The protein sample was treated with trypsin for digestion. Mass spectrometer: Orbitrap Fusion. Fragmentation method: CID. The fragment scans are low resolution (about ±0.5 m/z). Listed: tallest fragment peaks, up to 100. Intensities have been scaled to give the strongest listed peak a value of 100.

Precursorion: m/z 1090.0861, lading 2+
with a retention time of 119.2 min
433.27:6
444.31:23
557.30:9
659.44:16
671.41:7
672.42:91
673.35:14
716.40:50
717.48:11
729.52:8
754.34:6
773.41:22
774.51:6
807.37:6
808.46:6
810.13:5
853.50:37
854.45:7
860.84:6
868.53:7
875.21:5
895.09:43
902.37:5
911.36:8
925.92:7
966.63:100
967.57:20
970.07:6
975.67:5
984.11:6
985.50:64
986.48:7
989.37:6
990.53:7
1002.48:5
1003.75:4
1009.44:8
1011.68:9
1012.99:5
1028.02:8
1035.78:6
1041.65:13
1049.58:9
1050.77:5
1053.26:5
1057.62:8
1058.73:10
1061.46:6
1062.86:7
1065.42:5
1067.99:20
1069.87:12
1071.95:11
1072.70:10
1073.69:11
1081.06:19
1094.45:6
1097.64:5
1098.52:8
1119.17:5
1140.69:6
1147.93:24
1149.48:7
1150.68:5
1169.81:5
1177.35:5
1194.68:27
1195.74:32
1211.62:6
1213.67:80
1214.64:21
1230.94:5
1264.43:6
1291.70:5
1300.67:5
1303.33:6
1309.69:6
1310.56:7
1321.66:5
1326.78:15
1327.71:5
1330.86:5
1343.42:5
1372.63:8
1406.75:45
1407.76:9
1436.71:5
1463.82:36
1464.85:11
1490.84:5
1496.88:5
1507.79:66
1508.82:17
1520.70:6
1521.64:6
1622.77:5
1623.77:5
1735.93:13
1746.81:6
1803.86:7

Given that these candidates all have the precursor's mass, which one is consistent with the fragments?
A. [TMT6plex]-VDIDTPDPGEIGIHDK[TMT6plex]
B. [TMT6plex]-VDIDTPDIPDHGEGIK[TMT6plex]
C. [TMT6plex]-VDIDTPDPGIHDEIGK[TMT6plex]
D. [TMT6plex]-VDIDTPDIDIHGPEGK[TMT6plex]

Best fit: D
Matched b and y ions: 18 for A, 20 for B, 19 for C and 27 for D.

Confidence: 99%
Marked peaks: 433.27 y2+; 659.44 y4+; 716.40 y5+; 853.50 y6+; 966.63 y7+; 1194.68 y9+; 1309.69 y10+; 1406.75 y11+; 1507.79 y12+; 1622.77 y13+; 1735.93 y14+; 868.53 y14++; 444.31 b2+; 557.30 b3+; 672.42 b4+; 773.41 b5+; 985.50 b7+; 1098.52 b8+; 1213.67 b9+; 1326.78 b10+; 1463.82 b11+; 1520.70 b12+; 1746.81 b14+; 1803.86 b15+; 1291.70 y10-H2O+; 1490.84 y12-NH3+; 1081.06 prec-H2O++; 673.35 b4+ M+1; 717.48 y5+ M+1; 774.51 b5+ M+1; 854.45 y6+ M+1; 986.48 b7+ M+1; 1214.64 b9+ M+1; 1327.71 b10+ M+1; 1407.76 y11+ M+1; 1464.85 b11+ M+1; 1508.82 y12+ M+1; 1521.64 b12+ M+1; 1623.77 y13+ M+1